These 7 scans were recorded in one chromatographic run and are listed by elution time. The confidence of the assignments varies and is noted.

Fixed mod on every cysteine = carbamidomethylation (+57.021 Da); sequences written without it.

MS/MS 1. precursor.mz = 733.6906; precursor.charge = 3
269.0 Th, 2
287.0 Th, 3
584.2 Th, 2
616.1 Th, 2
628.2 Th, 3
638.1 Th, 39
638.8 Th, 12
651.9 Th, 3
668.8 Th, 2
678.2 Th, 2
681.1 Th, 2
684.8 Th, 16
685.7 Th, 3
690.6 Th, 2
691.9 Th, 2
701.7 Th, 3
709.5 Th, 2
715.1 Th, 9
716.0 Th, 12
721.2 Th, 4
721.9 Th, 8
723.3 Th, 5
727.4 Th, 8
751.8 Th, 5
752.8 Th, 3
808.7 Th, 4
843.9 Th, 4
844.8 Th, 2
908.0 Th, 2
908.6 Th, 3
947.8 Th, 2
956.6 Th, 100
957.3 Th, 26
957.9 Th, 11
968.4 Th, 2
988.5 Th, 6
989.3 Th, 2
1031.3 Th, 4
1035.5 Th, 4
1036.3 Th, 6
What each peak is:
mz,ion
956.6,y19++
638.1,y19+++
684.8,y21-H2O+++
751.8,y15++
808.7,y16++
1035.5,y21++
843.9,y17++
287.0,b4
651.9,y13++
584.2,y6
908.0,y18++
Assignment: GAGTPQALAEDSASTEKPPGEGK selected as M+1
Chance of being right: 0.90
Competing matches: none found
Calculated monoisotopic mass: 2197.0499 Da

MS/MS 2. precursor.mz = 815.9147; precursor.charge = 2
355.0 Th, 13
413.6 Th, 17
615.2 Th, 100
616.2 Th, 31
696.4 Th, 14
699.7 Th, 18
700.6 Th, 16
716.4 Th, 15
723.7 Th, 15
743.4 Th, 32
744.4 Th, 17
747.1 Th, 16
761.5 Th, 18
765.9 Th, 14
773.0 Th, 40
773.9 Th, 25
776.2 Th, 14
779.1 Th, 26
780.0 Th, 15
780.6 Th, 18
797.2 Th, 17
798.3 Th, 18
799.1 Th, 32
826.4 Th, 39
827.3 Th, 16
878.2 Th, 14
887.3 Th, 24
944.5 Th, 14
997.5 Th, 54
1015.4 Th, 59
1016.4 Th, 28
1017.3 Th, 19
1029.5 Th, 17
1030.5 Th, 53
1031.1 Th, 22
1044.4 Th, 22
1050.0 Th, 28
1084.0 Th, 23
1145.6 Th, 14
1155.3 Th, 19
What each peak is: -
Assignment: unknown

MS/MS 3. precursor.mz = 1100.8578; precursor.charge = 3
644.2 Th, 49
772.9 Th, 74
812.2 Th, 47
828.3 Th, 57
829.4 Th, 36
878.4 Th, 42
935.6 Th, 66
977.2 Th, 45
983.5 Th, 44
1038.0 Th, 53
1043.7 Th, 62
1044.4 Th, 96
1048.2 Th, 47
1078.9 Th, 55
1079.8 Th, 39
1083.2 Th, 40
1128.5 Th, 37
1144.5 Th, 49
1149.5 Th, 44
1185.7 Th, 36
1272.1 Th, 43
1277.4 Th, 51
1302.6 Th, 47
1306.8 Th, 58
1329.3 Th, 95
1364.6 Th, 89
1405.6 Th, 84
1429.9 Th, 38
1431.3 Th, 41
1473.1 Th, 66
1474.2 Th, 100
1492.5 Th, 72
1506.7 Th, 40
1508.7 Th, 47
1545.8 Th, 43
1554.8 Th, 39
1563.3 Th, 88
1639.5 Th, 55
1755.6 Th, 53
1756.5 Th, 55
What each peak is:
mz,ion
1364.6,y25++
1563.3,b30++
772.9,y15++
935.6,y18++ or b18++
1473.1,y27++
1043.7,y9 or y29+++
1306.8,y24++
828.3,y7
1078.9,b21++
1756.5,b16 isotope
1755.6,b16
1144.5,y10
644.2,y5
1302.6,y12
1508.7,y28++
1272.1,b25++
878.4,b16++
1506.7,b29++
1429.9,y26++
Assignment: AVLASMDNENM[+15.9949]HTPDIGGQGTTSQAIQDIIR selected as M+1
Chance of being right: 0.85
Competing matches: none found
Calculated monoisotopic mass: 3298.5558 Da

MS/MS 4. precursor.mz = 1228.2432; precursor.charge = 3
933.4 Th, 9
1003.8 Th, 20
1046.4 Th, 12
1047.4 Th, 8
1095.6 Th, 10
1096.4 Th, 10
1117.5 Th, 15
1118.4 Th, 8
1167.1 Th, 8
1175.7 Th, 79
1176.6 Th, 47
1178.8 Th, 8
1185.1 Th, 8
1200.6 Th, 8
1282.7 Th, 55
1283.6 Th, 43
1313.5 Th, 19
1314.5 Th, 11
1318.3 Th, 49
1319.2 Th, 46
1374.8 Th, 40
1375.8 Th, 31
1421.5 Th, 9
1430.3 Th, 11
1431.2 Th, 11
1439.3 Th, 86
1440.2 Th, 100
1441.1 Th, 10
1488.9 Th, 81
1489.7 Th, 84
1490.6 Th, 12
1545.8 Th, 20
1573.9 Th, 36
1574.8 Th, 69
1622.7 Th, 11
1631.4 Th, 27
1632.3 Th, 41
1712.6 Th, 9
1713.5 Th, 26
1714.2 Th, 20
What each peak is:
mz,ion
1440.2,y25++
1489.7,y26++
1574.8,y28++
1632.3,y29++
1545.8,b15-NH3
1714.2,y30++
1313.5,y11-NH3 or b13-H2O
1117.5,b11
1046.4,b10
1430.3,b26++
1622.7,b30++
1096.4,y19++
933.4,b9
1118.4,b11 isotope
1200.6,b12-H2O
1047.4,b10 isotope
Assignment: AGQYDGLVELATICALCN[+0.9840]DSSLDFN[+0.9840]ETKGVYEK
Chance of being right: 0.45
Competing matches: AGQYDGLVELATICALCNDSSLDFN[+0.9840]ETKGVYEK selected as M+1, 0.10; AGQYDGLVELATICALCN[+0.9840]DSSLDFNETKGVYEK selected as M+1, 0.05
The extra dalton could be deamidation or an isotope peak.

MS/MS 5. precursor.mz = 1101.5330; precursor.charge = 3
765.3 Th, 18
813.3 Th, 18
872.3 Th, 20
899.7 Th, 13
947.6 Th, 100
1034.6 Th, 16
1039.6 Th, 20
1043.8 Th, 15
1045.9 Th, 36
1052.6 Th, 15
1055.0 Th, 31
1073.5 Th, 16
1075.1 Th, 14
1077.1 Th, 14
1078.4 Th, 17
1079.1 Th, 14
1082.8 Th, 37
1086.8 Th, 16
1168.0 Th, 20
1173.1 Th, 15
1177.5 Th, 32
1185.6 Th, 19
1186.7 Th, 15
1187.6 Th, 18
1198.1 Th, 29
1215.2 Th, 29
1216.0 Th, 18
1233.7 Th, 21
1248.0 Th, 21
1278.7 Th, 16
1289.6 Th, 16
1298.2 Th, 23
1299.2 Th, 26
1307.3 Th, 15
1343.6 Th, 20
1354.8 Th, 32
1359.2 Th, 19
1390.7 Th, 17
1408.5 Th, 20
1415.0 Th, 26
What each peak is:
mz,ion
947.6,y17++
1354.8,y25++
1198.1,y22++
1415.0,b26++
1298.2,y24++
1233.7,y23++
1408.5,b13
1185.6,y10-NH3
1390.7,b13-H2O
1186.7,y10-NH3 isotope
1173.1,b22++
Assignment: SLYDDIEAGETTLPGDAIHTMIENLQPETK selected as M+1
Chance of being right: 0.75
Competing matches: none found

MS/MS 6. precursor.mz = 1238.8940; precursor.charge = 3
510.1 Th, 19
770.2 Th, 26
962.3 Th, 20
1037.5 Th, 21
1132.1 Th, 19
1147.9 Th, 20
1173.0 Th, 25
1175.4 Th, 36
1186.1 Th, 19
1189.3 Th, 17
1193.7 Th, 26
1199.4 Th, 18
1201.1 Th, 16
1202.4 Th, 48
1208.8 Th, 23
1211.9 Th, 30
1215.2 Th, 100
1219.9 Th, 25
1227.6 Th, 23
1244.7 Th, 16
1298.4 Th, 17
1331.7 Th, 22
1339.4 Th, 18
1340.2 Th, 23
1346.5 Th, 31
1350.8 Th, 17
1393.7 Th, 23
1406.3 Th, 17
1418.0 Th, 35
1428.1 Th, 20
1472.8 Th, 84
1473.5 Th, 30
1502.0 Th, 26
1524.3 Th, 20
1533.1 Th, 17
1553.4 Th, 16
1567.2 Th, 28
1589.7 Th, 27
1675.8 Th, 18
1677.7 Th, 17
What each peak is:
mz,ion
1472.8,b28++
1175.4,b23-H2O++
1346.5,y11
770.2,y6
962.3,b9
510.1,y4
Assignment: FMLN[+0.9840]GALTIGTMDGANVEMAEEAGEENFFIFGMR selected as M+1
Chance of being right: 0.45
Competing matches: FMLNGALTIGTMDGAN[+0.9840]VEMAEEAGEENFFIFGMR selected as M+1, 0.10

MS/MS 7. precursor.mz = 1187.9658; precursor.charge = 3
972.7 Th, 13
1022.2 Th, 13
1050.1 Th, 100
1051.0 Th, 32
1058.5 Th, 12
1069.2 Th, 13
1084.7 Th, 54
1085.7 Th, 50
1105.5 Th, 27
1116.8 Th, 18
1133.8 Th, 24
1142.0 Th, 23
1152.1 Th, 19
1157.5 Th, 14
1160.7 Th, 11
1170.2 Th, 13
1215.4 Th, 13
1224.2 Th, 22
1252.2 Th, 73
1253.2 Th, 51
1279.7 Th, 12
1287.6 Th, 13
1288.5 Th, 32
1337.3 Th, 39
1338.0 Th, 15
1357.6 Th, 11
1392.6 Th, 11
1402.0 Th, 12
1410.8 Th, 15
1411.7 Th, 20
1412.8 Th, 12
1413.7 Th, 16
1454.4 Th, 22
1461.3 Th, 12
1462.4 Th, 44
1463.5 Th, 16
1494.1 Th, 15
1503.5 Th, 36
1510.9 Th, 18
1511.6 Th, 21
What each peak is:
mz,ion
1050.1,y20++
1252.2,y24++
1337.3,y26++
1105.5,b21++
1142.0,y22++
1510.9,y29++
1410.8,y27++
1287.6,y25++
1461.3,y28++
1058.5,b10
Assignment: AEQLVVTFVAGYIAGVFCAIVSHPADSVVSVLNK selected as M+1
Chance of being right: 0.80
Competing matches: AEQ[+0.9840]LVVTFVAGYIAGVFCAIVSHPADSVVSVLNK, 0.05

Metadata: The proteins underwent trypsin digestion. The method of fragmentation was CID. MS2 resolution: low (0.5 m/z tolerance).